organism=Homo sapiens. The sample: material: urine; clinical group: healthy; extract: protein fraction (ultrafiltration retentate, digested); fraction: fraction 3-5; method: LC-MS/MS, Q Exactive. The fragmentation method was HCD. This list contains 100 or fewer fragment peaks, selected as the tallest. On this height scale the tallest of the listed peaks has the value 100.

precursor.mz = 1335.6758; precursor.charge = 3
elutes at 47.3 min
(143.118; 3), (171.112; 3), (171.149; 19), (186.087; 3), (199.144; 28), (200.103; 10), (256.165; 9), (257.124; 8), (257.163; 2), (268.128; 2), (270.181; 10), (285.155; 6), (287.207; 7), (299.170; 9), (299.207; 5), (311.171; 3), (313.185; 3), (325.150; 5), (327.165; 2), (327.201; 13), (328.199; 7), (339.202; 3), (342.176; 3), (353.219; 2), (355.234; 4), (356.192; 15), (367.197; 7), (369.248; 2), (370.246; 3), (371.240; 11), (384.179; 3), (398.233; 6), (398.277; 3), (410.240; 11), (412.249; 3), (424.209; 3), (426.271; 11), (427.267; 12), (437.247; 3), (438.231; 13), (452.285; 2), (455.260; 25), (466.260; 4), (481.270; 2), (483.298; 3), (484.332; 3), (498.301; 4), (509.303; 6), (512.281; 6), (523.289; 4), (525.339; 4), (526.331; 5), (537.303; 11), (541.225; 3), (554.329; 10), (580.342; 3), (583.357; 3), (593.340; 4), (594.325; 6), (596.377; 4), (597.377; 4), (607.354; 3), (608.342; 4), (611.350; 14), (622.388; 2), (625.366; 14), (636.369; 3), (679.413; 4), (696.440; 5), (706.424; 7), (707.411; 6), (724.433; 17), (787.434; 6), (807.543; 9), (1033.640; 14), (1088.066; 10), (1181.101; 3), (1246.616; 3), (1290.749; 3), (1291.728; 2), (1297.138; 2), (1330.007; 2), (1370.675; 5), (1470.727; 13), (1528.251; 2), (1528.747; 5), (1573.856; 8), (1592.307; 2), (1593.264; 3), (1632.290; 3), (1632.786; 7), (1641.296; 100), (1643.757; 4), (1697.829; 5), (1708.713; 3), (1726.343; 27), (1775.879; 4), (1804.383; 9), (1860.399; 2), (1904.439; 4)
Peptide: VVAQGVGIPEDSIFTMADRGEC[Carbamidomethyl]VPGEQEPEPILIPRV
Confidence: very high
Other contenders: none found
Bond coverage: 20 of 36
Protein match: Protein AMBP (AMBP, P02760)
Position in protein: 167-203
Taxon: Homo sapiens
Observed mass: 4004.006 Da
Fragment annotation: y29^2+ (1641.296); b2 (199.144); y31^2+ (1726.343); b5 (455.260); a2 (171.149); b8 (724.433); internal-VAQG (356.192); y9 (1033.640); b7 (611.350); b5-17 (438.231); internal-GVGI (327.201); y26^2+ (1470.727); a5 (427.267); b6-17 (537.303); y3 (371.240); b3 (270.181); y19^2+ (1088.066); internal-AQ (200.103); b6 (554.329); y33^2+ (1804.383); internal-VAQ (299.170); y7 (807.543); internal-AQG (257.124); y14 (1573.856); b8-18 (706.424); y29-17^2+ (1632.786); y14^2+ (787.434); internal-QGV (285.155); b7-17 (594.325); b8-17 (707.411); y27^2+ iso1 (1528.747); a6 (526.331); a8 (696.440); y24^2+ (1370.675); y5^2+ (299.207); y30^2+ (1697.829); b7-18 (593.340); y32^2+ (1775.879); internal-VA (171.112); internal-VA-28 (143.118); y21^2+ (1181.101); a7 (583.357); y29-18^2+ (1632.290); internal-QGVG (342.176); internal-QG (186.087); y11 (1290.749); internal-PGEQE (541.225); y22^2+ (1246.616); b5-18 (437.247); prec-17^3+ (1330.007); y27^2+ (1528.251); y2-17 (257.163); y23^2+ (1297.138)